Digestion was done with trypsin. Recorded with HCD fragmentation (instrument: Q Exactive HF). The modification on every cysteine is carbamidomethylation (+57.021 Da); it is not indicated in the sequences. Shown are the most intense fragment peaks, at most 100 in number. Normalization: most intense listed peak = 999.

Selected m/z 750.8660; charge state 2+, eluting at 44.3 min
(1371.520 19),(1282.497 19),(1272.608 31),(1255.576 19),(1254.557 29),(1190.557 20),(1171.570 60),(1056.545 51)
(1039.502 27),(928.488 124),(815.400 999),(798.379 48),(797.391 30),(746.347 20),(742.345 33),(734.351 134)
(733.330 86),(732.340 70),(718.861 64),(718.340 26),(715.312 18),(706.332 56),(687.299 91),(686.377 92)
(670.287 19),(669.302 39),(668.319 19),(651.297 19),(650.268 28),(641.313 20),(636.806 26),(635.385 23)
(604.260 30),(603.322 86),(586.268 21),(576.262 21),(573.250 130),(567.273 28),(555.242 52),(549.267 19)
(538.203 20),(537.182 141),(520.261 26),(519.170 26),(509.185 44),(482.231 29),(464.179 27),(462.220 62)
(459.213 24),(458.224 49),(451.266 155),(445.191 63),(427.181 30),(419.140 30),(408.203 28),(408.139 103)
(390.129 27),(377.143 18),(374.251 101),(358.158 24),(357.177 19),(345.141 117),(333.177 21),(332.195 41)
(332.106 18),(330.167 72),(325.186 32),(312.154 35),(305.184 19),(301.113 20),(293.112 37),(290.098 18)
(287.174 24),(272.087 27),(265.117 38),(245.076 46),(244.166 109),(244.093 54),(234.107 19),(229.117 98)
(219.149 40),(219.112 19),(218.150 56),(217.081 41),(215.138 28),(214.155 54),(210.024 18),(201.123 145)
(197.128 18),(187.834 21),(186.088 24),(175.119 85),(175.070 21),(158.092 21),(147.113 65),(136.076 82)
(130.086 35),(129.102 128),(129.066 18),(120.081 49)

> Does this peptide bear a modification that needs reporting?
No, none to report.

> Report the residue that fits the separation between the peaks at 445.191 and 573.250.
The match is glutamine (Q): gap 128.059, residue mass 128.059.

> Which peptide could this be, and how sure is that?
1) DLTDQIPDNDARK (0.99)

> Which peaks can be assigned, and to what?
y1-H2O (129.102) | y1-NH3 (130.086) | y1 (147.113) | internal LT-H2O (197.128) | a2 (201.123) | internal LT (215.138) | internal TD (217.081) | b2 (229.117) | internal DQ (244.093) | internal NDA (301.113) | b3-H2O (312.154) | b3 (330.167) | internal TDQ (345.141) | internal DQI (357.177) | y3 (374.251) | y7++ (408.203) | b4-H2O (427.181) | b4 (445.191) | internal LTDQ (458.224) | y9-NH3++ (520.261) | b5-H2O (555.242) | b5 (573.250) | y5 (603.322) | y11++ (636.806) | b6-H2O (668.319) | b6-NH3 (669.302) | y6 (718.340) | precursor-NH3++ (742.345) | y7-H2O (797.391) | y7-NH3 (798.379) | y7 (815.400) | y8 (928.488) | y9-NH3 (1039.502) | y9 (1056.545) | y10 (1171.570) | y11-NH3 (1255.576) | y11 (1272.608)

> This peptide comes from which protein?
Putative SusD/RagB family protein (PBR_2392, D8DUB6), residues 305 to 317.